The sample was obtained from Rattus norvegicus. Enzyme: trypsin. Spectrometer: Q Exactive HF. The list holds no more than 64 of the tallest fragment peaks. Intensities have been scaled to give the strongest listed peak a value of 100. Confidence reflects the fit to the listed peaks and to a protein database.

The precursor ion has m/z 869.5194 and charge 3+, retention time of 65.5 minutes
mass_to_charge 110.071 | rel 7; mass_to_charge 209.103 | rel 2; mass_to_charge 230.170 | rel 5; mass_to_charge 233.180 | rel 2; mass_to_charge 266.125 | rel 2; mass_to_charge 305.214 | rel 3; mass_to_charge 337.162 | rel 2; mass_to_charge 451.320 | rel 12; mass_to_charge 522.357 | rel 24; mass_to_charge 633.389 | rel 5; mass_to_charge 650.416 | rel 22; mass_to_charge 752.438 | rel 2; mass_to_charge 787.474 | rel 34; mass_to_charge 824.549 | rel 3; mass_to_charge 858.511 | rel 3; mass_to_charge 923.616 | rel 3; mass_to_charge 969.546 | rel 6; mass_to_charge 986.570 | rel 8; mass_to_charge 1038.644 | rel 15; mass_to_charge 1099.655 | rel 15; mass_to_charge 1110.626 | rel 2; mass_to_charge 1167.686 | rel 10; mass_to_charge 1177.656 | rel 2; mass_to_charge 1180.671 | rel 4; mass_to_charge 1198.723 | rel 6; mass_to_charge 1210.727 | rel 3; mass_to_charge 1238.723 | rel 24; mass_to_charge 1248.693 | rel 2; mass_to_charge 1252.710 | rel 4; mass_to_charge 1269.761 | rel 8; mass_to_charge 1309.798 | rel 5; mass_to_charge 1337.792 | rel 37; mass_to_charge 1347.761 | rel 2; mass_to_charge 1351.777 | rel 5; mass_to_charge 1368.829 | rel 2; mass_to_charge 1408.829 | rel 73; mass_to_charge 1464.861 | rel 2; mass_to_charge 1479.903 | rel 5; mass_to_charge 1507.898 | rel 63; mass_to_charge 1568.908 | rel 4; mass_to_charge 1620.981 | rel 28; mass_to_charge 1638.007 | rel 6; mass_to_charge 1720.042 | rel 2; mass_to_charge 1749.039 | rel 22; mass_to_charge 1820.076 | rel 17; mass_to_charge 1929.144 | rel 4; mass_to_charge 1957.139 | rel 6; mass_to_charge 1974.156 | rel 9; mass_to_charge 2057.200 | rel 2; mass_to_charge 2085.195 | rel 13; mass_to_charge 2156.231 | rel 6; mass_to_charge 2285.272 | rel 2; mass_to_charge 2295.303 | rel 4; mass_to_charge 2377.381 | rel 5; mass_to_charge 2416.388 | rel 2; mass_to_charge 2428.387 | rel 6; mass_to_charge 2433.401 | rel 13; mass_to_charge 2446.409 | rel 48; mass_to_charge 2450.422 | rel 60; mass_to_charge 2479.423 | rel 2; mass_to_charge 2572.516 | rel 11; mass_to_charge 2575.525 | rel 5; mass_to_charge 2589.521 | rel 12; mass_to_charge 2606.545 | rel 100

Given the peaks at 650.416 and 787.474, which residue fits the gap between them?
The difference is 137.058, which corresponds to histidine (H), residue mass 137.059.

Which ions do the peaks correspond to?
y_1 451.320, y_2 522.357, y_3 650.416, y_4 787.474, y_5 858.511, y_6 986.570, y_7 1099.655, y_8 1198.723, y_9 1269.761, y_10 1368.829, y_12 1568.908, b_2 824.549, b_3 923.616, b_4 1038.644, b_5 1167.686, b_6 1238.723, b_7 1337.792, b_8 1408.829, b_9 1507.898, b_10 1620.981, b_11 1749.039, b_12 1820.076, b_13 1957.139, b_14 2085.195, b_15 2156.231, y_3-NH3 633.389, y_6-NH3 969.546, a_6 1210.727, a_7 1309.798, a_9 1479.903, a_13 1929.144, a_14 2057.200, parent 2606.545, internal-AH 209.103, internal-HQ 266.125, internal-QAH 337.162, H immonium 110.071, tag ion 305.214

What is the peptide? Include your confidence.
[+304.2071]-SK[+304.2071]VDEAVAVLQAHQAK[+304.2071] (99%)

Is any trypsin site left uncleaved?
1, namely after K2.

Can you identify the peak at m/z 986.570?
At m/z 986.570 the ion is y_6, which denotes the last 6 residues (QAHQAK), charge 1+.

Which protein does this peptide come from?
Polyadenylate-binding protein 1 (Pabpc1, Q9EPH8), residues 605 to 620.